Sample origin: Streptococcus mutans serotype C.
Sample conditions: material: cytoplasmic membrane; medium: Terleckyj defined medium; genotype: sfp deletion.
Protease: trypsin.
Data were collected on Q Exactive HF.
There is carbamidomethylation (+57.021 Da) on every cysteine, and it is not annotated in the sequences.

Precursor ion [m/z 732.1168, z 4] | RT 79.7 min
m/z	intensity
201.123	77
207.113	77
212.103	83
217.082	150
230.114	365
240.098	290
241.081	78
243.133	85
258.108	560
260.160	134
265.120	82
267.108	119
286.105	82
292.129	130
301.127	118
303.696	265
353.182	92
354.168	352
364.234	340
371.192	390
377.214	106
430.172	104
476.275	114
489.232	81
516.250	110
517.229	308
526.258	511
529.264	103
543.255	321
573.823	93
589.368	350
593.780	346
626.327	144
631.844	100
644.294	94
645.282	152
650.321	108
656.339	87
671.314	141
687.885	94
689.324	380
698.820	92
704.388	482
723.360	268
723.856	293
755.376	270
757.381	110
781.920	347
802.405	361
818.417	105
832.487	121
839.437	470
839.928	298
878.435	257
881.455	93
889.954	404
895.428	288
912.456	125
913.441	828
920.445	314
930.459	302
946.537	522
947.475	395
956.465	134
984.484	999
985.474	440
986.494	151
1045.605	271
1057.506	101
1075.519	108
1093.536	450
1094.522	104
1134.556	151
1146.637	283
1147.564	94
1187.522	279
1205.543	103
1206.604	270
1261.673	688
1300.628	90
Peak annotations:
212.103 → internal TGA-H2O
230.114 → internal TGA
292.129 → internal GAY
364.234 → b3
377.214 → y3
476.275 → y4
573.823 → y10²⁺
589.368 → y5
626.327 → b5
687.885 → y12²⁺
704.388 → y6
755.376 → b6
781.920 → y14²⁺
832.487 → y7
839.437 → y15²⁺
881.455 → y16-NH3²⁺
889.954 → y16²⁺
895.428 → b8-H2O
913.441 → b8
946.537 → y8
984.484 → b9
1045.605 → y9
1146.637 → y10
1147.564 → b10
1261.673 → y11
Likeliest peptide: ILHFDETGAYTDTSIDTVNKDIVTTR
Estimated probability: 0.99
Other possibilities: n/a
PTMs: none
Molecular formula: C127H201N33O46
Monoisotopic mass: 2924.4403 Da
Precursor error: -0.8 ppm
Intensity explained: 42%
Bonds covered: 18 of 25
Species: Streptococcus mutans